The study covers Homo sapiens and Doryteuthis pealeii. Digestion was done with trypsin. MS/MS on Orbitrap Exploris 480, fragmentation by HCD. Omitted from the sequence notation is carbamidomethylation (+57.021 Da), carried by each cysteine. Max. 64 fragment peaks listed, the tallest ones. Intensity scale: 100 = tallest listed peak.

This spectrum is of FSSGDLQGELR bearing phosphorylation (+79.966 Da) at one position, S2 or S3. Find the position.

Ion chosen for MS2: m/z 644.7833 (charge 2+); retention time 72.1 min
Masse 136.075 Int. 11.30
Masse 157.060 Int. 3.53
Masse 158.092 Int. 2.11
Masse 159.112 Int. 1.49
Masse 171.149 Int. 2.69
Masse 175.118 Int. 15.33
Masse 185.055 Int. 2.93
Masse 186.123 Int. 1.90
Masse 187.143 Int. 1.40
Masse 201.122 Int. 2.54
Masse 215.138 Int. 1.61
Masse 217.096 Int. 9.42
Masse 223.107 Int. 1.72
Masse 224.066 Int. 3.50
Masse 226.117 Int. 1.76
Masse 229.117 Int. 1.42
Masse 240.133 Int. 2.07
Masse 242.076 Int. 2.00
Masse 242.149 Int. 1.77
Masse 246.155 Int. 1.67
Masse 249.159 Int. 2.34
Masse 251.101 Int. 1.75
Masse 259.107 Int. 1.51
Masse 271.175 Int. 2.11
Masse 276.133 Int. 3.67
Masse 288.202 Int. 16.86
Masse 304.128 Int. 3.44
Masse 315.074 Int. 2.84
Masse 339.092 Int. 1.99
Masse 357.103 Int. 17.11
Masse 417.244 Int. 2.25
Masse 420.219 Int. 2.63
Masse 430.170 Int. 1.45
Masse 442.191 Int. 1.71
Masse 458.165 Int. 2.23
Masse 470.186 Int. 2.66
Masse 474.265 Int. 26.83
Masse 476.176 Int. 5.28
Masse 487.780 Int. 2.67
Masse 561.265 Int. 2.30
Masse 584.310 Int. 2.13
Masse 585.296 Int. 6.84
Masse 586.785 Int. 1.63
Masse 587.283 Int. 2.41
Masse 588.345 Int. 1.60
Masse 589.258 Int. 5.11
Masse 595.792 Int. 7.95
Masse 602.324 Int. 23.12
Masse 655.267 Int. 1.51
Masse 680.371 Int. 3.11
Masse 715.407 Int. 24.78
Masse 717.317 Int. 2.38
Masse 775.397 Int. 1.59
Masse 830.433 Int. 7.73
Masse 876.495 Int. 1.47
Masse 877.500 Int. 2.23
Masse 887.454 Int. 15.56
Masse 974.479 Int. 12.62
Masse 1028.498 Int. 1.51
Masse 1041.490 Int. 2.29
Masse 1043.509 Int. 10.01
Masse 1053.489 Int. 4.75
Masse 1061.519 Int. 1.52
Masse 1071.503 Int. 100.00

A fit to b2 at 315.074 and y9 at 974.479 is obtained with S2 and not with S3. Site assignment: S2 (FS[+79.9663]SGDLQGELR).

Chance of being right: 99%
Ion assignments: 175.12 = y1, 288.20 = y2, 417.24 = y3, 474.27 = y4, 602.32 = y5, 715.41 = y6, 830.43 = y7, 887.45 = y8, 974.48 = y9, 315.07 = b2, 158.09 = y1-NH3, 271.18 = y2-NH3, 584.31 = y5-H2O, 585.30 = y5-NH3, 1043.51 = y10-H3PO4, 217.10 = b2-H3PO4, 304.13 = b3-H3PO4, 476.18 = b5-H3PO4, 589.26 = b6-H3PO4, 717.32 = b7-H3PO4, 595.79 = p-H3PO4^2, 201.12 = internal DL-CO, 229.12 = internal DL, 242.15 = internal LQ